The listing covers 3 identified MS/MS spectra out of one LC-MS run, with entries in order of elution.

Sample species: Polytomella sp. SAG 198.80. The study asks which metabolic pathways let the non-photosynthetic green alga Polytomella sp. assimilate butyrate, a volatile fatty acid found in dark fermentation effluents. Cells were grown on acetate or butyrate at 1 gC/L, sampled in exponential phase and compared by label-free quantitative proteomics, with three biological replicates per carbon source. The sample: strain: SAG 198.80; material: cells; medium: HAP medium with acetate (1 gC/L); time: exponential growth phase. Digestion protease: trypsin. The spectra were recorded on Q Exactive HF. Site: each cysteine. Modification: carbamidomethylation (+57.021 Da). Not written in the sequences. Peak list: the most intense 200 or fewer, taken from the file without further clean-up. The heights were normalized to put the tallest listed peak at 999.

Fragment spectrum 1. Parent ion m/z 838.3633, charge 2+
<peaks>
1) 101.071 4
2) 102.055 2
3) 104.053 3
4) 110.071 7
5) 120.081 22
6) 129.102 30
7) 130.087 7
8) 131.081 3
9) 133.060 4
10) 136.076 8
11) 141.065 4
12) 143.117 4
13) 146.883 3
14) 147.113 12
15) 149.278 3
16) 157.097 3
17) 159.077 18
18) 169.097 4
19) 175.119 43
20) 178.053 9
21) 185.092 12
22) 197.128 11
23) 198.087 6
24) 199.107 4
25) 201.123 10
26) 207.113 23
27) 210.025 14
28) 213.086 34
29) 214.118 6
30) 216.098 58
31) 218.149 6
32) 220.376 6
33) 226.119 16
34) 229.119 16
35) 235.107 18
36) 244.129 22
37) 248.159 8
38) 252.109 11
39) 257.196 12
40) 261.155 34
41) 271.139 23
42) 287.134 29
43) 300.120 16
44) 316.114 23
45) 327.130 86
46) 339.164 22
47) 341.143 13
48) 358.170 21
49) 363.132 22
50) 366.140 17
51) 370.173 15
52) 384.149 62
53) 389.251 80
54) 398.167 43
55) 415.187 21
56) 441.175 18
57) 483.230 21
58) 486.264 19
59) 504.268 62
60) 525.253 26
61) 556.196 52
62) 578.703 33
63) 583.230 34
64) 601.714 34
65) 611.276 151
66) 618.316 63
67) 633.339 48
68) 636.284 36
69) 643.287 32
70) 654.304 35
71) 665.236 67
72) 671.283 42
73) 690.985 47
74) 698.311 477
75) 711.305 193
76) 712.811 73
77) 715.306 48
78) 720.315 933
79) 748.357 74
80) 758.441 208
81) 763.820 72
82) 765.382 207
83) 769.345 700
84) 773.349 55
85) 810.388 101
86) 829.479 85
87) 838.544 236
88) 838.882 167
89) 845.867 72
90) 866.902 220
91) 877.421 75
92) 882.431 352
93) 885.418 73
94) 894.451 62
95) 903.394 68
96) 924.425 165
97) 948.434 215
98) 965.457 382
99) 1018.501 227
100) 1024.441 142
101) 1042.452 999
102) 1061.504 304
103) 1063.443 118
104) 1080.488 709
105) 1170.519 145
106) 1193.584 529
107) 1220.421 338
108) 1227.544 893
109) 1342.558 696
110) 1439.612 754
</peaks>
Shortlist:
  FSPDGQCLASSSFDR picked at isotope +2 [99%]
Share of listed intensity explained: 53%; Protein: Uncharacterized protein (PPAR00522_LOCUS9260, A0A7S0UYK4); Position in protein: 65-79
Matched peaks:
y1	175.119
y5	611.276
y6	698.311
y7	769.345
y8	882.431
y9	1042.452
y10	1170.519
y11	1227.544
y12	1342.558
y13	1439.612
y13(2+)	720.315
y14(2+)	763.820
b2	235.107
b10	1063.443
y9-H2O	1024.441
y13-H2O(2+)	711.305
a2	207.113
AS-CO internal	131.081
AS-H2O internal	141.065
SP-CO internal	157.097
AS internal	159.077
SP internal	185.092
PD internal	213.086
SPD internal	300.120
PDGQ internal	398.167
PDGQCL internal	671.283
imm. Q	101.071
imm. F	120.081

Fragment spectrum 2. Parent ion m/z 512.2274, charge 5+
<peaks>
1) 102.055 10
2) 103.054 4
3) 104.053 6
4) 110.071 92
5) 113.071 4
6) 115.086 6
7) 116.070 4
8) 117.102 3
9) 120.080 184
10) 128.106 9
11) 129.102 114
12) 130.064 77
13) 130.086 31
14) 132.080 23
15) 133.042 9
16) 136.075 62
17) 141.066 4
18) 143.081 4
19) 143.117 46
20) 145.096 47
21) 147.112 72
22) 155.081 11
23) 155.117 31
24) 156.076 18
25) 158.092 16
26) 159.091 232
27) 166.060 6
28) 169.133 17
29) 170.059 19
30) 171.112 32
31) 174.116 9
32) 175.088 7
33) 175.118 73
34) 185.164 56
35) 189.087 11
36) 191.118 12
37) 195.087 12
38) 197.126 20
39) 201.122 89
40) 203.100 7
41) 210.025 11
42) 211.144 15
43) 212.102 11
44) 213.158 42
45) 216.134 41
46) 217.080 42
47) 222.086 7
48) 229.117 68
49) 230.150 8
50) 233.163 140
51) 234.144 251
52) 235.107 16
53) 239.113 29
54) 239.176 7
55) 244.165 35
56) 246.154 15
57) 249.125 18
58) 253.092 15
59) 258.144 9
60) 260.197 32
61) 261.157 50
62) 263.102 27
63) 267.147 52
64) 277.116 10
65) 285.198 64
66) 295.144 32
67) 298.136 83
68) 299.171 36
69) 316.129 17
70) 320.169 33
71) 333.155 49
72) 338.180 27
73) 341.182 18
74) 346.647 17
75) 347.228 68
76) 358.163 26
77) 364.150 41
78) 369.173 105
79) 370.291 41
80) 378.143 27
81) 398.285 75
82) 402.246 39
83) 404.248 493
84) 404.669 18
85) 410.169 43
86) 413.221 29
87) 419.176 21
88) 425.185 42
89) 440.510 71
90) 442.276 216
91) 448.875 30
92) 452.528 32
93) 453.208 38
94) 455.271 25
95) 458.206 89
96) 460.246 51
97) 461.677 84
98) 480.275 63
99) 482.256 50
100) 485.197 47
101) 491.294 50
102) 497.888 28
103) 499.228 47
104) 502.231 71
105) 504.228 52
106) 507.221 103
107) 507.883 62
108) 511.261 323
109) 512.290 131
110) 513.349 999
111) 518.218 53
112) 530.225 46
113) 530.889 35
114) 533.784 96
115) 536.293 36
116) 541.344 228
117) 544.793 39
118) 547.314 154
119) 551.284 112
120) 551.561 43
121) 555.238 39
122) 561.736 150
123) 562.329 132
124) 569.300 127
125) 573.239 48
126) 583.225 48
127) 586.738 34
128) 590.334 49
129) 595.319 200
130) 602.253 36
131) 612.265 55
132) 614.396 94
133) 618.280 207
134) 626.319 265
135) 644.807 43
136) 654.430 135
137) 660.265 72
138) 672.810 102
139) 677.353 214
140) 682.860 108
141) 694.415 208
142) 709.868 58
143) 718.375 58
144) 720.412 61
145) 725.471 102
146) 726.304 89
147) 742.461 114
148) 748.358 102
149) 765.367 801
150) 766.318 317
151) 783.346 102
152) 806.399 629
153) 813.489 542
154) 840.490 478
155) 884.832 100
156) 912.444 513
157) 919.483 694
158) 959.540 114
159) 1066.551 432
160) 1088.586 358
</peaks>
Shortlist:
  VTHN(deam)GLCHSDLHM(ox)AFDDWGISK [95%]
Share of listed intensity explained: 19%; Protein: Enoyl reductase (ER) domain-containing protein (PPAR00522_LOCUS15430, A0A7S0VAU5); Position in protein: 115-136
Matched peaks:
y1	147.112
y2	234.144
y3	347.228
y3(2+)	174.116
y4	404.248
y5	590.334
b2	201.122
b3	338.180
b4	453.208
b7	783.346
b9(2+)	504.228
b10(2+)	561.736
b11(2+)	618.280
b12(3+)	458.206
b13(3+)	507.221
b14(3+)	530.889
y1-H2O	129.102
y1-NH3	130.086
y2-H2O	216.134
b3-H2O	320.169
b7-NH3	766.318
GIS internal	258.144
imm. M	104.053
imm. H	110.071
imm. F	120.080
imm. C(cam)	133.042
imm. W	159.091

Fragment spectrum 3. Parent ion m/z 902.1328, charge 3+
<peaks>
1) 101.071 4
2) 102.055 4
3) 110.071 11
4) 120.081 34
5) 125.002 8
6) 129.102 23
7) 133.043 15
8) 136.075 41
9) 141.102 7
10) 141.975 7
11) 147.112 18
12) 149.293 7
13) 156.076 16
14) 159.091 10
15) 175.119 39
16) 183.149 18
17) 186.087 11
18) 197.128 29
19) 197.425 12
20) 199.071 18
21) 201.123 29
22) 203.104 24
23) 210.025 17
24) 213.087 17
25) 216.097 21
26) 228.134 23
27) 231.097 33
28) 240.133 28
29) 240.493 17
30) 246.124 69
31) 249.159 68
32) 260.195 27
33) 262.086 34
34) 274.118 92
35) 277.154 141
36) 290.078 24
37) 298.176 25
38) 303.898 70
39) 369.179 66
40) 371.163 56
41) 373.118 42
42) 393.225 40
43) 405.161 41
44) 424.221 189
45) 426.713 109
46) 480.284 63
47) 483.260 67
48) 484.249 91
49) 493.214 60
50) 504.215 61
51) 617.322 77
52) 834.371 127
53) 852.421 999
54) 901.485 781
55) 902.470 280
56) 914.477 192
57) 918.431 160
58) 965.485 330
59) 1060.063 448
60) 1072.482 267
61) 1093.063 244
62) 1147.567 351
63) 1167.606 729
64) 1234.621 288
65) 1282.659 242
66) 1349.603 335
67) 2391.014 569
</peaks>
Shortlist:
  LYFLPDYNVSLAETIIPAAELSQH [90%]
Share of listed intensity explained: 23%; Protein: Alpha-1,4 glucan phosphorylase (PPAR00522_LOCUS10682, A0A7S0V133); Position in protein: 689-712; Specificity: one end was not made by the enzyme
Matched peaks:
y1	156.076
y3	371.163
y3(2+)	186.087
y4	484.249
y8	852.421
y8(2+)	426.713
y9(2+)	483.260
b2	277.154
b3	424.221
y7-H2O(2+)	369.179
a2	249.159
PAA internal	240.133
imm. Q	101.071
imm. E	102.055
imm. H	110.071
imm. F	120.081
imm. Y	136.075